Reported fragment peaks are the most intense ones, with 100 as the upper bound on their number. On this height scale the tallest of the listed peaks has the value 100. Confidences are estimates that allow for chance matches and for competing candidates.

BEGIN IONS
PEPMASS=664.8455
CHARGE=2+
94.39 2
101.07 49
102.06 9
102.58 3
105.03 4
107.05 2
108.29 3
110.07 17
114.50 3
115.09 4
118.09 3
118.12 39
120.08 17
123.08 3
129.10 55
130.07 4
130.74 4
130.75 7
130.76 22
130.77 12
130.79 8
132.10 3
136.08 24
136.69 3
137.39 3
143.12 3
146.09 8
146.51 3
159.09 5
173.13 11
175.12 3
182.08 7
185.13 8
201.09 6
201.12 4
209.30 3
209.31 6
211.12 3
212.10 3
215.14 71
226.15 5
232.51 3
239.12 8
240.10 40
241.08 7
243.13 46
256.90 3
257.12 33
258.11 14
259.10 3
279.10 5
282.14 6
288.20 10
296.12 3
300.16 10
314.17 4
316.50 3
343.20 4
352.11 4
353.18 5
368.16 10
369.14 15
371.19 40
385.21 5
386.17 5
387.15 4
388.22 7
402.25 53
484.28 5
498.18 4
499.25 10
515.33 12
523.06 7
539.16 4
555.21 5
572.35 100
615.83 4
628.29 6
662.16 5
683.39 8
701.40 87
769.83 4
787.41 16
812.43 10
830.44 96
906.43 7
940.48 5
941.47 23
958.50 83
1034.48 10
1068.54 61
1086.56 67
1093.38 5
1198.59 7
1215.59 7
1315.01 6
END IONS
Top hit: LEQQEEGINRL - 99%
Elemental formula: C55H93N17O21 | Error: +2.4 ppm | Share of listed intensity explained: 69% | Bond coverage: 10 of 10 | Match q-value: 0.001 | Order not shown by the fragments: none
What each peak is: 132.10 is y1, 288.20 is y2, 402.25 is y3, 515.33 is y4, 572.35 is y5, 701.40 is y6, 830.44 is y7, 958.50 is y8, 1086.56 is y9, 1215.59 is y10, 243.13 is b2, 371.19 is b3, 499.25 is b4, 628.29 is b5, 683.39 is y6-H2O, 812.43 is y7-H2O, 940.48 is y8-H2O, 941.47 is y8-NH3, 1068.54 is y9-H2O, 353.18 is b3-H2O, 215.14 is a2, 343.20 is a3, 240.10 is int(EQ-H2O), 241.08 is int(EE-H2O), 257.12 is int(QQ), 258.11 is int(EQ), 259.10 is int(EE), 282.14 is int(EGI-H2O), 300.16 is int(EGI), 368.16 is int(EQQ-H2O), 369.14 is int(QEE-H2O), 386.17 is int(EQQ), 387.15 is int(QEE), 101.07 is Q immonium, 102.06 is E immonium

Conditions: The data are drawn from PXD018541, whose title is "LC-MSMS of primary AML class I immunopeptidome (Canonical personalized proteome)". Material from Homo sapiens was analysed. The experiment did not involve protease digestion of the sample. Instrument of acquisition: Q Exactive HF.